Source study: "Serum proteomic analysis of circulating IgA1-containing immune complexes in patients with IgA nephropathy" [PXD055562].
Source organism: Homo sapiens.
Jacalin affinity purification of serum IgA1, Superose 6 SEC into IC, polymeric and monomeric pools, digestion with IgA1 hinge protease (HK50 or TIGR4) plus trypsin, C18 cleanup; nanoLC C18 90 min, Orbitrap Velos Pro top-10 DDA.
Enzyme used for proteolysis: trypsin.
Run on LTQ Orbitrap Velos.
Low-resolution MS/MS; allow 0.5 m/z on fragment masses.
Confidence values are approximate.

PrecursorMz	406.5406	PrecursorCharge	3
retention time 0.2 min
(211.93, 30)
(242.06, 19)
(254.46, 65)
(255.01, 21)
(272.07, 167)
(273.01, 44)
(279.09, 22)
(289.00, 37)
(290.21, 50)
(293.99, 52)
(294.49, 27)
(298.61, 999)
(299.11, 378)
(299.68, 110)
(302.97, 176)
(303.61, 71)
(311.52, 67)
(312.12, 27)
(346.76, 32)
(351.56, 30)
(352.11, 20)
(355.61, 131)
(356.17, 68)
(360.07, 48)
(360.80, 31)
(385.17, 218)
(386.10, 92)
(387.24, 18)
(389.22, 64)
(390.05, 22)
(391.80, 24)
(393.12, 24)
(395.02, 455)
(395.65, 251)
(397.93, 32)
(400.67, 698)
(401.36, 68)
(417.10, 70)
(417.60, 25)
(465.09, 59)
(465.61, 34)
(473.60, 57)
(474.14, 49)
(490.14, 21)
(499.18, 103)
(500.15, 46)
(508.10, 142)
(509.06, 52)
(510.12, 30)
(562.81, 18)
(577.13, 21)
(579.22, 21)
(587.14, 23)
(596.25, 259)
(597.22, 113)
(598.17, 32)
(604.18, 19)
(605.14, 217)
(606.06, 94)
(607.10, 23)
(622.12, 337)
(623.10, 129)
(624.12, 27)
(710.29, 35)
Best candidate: RDLLPVMCDR 35% or other 65%
Neutral mass: 1216.600 Da
Matched peaks:
(211.93, 30) (?)
(242.06, 19) (?)
(254.46, 65) (?)
(255.01, 21) (?)
(272.07, 167) (b2)
(273.01, 44) (?)
(279.09, 22) (?)
(289.00, 37) (?)
(290.21, 50) (y2)
(293.99, 52) (?)
(294.49, 27) (?)
(298.61, 999) (b5^2)
(299.11, 378) (?)
(299.68, 110) (?)
(302.97, 176) (?)
(303.61, 71) (?)
(311.52, 67) (?)
(312.12, 27) (?)
(346.76, 32) (?)
(351.56, 30) (?)
(352.11, 20) (?)
(355.61, 131) (?)
(356.17, 68) (?)
(360.07, 48) (?)
(360.80, 31) (?)
(385.17, 218) (b3)
(386.10, 92) (?)
(387.24, 18) (?)
(389.22, 64) (?)
(390.05, 22) (?)
(391.80, 24) (?)
(393.12, 24) (y3)
(395.02, 455) (?)
(395.65, 251) (?)
(397.93, 32) (?)
(400.67, 698) (prec-H2O^3)
(401.36, 68) (?)
(417.10, 70) (?)
(417.60, 25) (?)
(465.09, 59) (?)
(465.61, 34) (?)
(473.60, 57) (?)
(474.14, 49) (?)
(490.14, 21) (?)
(499.18, 103) (?)
(500.15, 46) (?)
(508.10, 142) (?)
(509.06, 52) (?)
(510.12, 30) (?)
(562.81, 18) (?)
(577.13, 21) (?)
(579.22, 21) (?)
(587.14, 23) (?)
(596.25, 259) (?)
(597.22, 113) (?)
(598.17, 32) (?)
(604.18, 19) (?)
(605.14, 217) (?)
(606.06, 94) (?)
(607.10, 23) (?)
(622.12, 337) (?)
(623.10, 129) (?)
(624.12, 27) (?)
(710.29, 35) (?)